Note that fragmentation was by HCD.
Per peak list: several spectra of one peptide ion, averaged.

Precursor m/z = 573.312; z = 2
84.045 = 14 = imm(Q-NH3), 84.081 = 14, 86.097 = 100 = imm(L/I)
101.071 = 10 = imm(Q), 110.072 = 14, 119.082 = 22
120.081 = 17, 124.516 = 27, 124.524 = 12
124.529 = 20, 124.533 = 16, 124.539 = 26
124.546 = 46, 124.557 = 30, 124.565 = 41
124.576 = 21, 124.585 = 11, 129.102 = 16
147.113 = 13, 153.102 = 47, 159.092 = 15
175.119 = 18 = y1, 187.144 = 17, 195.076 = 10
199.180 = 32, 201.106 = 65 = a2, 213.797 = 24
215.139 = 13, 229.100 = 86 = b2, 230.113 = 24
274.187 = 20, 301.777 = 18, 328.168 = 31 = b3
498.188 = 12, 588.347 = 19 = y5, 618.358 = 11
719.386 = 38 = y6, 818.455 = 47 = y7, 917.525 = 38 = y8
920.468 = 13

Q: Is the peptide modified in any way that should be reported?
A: None to report.

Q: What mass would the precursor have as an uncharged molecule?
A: Multiplying (m/z − 1.00728) by 2 gives a neutral mass of 1144.609 Da.

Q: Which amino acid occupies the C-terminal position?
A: The residue is arginine (R).

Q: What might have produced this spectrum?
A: PMVVMTALQR, 99%